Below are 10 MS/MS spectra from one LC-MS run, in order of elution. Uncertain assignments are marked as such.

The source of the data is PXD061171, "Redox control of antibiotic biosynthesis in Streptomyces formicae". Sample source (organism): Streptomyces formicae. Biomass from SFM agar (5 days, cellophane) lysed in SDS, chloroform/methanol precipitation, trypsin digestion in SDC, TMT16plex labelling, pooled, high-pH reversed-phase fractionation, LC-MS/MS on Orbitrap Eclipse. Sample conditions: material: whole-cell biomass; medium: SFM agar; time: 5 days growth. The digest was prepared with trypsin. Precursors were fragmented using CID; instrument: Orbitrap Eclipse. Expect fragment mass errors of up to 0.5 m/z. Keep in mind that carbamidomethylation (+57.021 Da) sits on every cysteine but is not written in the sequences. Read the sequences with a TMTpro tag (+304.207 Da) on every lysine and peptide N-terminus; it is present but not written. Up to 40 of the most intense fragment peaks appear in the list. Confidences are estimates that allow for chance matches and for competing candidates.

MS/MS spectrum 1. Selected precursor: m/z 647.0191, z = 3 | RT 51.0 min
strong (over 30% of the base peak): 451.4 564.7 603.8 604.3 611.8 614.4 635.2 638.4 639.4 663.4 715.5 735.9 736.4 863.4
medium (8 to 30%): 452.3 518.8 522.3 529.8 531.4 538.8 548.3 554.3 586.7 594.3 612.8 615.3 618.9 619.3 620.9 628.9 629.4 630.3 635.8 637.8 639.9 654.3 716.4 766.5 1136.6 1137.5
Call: STQQNPTYTYK (99%)
Peak identities: 451.4 y1, 614.4 y2, 715.5 y3, 538.8 y6++, 863.4 b5, 531.4 b7++, 663.4 b9++, 529.8 y6-H2O++, 522.3 b7-H2O++, 603.8 b8-H2O++, 735.9 b10-H2O++, 452.3 y1 isotope, 615.3 y2 isotope, 716.4 y3 isotope

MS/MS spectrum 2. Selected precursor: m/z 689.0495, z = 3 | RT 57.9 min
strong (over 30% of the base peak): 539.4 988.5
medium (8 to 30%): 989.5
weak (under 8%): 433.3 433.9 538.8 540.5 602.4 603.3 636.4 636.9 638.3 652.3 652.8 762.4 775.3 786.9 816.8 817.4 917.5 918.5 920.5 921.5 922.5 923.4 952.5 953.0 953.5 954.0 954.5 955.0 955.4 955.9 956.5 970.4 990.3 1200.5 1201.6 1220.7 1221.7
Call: QKPDPEGVLSACR (90%)
Peak identities: 762.4 y7, 988.5 y9, 1200.5 y11, 433.3 b1, 539.4 b4++, 989.5 y9 isotope, 1201.6 y11 isotope

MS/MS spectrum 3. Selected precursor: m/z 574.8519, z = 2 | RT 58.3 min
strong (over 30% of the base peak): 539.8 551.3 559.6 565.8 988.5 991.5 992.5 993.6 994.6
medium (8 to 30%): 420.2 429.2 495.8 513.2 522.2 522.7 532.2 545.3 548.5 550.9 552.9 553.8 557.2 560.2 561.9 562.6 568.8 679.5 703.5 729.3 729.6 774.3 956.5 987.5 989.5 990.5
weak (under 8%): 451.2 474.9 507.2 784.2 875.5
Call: DALVTAVR (30%) / DLVAATVR (30%)
Peak identities (first sequence): 545.3 y5, 729.6 y7, 420.2 b1, 703.5 b4, 875.5 b6, 429.2 y4-NH3, 956.5 b7-H2O, 565.8 precursor-H2O++

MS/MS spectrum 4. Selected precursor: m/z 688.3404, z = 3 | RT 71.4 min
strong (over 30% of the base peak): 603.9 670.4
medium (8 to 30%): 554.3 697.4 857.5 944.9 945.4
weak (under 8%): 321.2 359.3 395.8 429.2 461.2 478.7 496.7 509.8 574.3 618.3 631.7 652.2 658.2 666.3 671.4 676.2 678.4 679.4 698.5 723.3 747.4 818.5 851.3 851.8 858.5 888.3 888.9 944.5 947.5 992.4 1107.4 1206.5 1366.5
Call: DDAEDAADVCPLQAIR (90%)
Peak identities: 359.3 y3, 697.4 y6, 857.5 y7, 429.2 y7++, 478.7 y8++, 992.4 b7, 1107.4 b8, 554.3 b8++, 1206.5 b9, 603.9 b9++, 1366.5 b10, 888.3 b14++, 944.9 b15++, 679.4 y6-H2O, 723.3 b11-H2O++, 698.5 y6 isotope, 858.5 y7 isotope

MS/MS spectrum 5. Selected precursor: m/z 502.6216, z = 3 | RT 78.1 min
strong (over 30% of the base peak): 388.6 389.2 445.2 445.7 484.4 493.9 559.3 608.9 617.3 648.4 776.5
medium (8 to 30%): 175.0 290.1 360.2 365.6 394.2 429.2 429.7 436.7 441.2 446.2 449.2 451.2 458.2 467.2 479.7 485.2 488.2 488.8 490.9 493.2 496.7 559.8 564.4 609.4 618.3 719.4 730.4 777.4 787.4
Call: LTEAGLDLVDR (99%)
Peak identities: 175.0 y1, 290.1 y2, 389.2 y3, 617.3 y5, 730.4 y6, 365.6 y6++, 787.4 y7, 394.2 y7++, 429.7 y8++, 648.4 b3, 719.4 b4, 776.5 b5, 388.6 b5++, 445.2 b6++, 559.3 b8++, 608.9 b9++, 496.7 precursor-H2O+++, 618.3 y5 isotope, 777.4 b5 isotope

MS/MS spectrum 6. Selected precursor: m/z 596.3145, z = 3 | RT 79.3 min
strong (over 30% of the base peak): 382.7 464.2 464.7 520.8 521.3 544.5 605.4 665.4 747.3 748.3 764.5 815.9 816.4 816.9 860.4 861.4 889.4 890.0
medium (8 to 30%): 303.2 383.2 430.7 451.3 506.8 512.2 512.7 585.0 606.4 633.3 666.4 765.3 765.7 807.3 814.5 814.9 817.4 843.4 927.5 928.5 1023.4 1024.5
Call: FVNVYLNDEDVR (90%)
Peak identities: 633.3 y5, 747.3 y6, 860.4 y7, 430.7 y7++, 1023.4 y8, 512.7 y8++, 665.4 b3, 764.5 b4, 927.5 b5, 521.3 b6++, 807.3 b11++, 843.4 y7-NH3, 666.4 b3 isotope, 765.3 b4 isotope

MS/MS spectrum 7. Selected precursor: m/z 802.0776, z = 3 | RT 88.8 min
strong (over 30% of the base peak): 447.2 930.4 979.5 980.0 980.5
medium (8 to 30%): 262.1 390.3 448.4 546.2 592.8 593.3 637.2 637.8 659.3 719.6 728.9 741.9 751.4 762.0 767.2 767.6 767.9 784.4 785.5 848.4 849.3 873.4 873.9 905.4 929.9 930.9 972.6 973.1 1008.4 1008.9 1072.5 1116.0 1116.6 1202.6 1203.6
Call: AVDEEGPSLADLDELVGQSR (90%)
Peak identities: 262.1 y2, 390.3 y3, 447.2 y4, 546.2 y5, 659.3 y6, 848.4 b5, 905.4 b6, 637.8 b10++, 751.4 b12++, 873.9 b14++, 930.4 b15++, 980.0 b16++, 1008.4 b17++, 1116.0 b19++, 1072.5 b18++ or b8-NH3, 1202.6 y11 or b9, 448.4 y4 isotope, 849.3 b5 isotope

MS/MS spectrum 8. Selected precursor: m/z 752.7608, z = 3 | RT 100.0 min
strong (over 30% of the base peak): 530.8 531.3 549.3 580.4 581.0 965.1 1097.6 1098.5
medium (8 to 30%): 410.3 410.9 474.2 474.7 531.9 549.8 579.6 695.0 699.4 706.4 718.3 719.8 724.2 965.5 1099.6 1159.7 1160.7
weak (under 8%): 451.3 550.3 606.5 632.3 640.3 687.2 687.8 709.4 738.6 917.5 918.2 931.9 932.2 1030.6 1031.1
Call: ACAVLQLVPGSDPLAALTR (60%)
Peak identities: 531.3 y5, 1097.6 y11, 549.3 y11++, 719.8 y14++, 706.4 b4, 410.3 b5++, 530.8 b7++, 1159.7 b8, 580.4 b8++, 932.2 y18-H2O++, 1098.5 y11 isotope

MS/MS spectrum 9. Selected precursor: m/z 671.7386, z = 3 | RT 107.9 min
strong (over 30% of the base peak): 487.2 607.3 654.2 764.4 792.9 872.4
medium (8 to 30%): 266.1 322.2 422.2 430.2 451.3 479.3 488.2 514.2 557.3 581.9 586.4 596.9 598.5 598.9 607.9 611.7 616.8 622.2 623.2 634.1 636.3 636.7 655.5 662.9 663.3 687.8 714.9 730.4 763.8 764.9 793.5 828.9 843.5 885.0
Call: LVGGVLLGDLDAVGALAR (90%)
Peak identities: 430.2 y4, 487.2 y5, 586.4 y6, 730.4 b5, 843.5 b6, 764.4 b13++, 792.9 b14++

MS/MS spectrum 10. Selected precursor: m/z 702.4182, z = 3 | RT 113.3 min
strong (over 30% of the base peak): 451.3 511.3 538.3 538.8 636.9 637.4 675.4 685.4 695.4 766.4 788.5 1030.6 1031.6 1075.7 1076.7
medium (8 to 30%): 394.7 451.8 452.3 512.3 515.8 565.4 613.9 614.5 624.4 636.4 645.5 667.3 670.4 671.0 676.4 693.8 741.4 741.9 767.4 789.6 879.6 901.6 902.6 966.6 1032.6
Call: AALDILEPVLAALGAAHR (99%)
Peak identities: 511.3 y5, 624.4 y6, 695.4 y7, 766.4 y8, 879.6 y9, 1075.7 y11, 538.3 y11++, 675.4 b4, 788.5 b5, 901.6 b6, 1030.6 b7, 613.9 b9++, 670.4 b10++, 741.9 b12++, 512.3 y5 isotope, 676.4 b4 isotope, 767.4 y8 isotope, 789.6 b5 isotope, 902.6 b6 isotope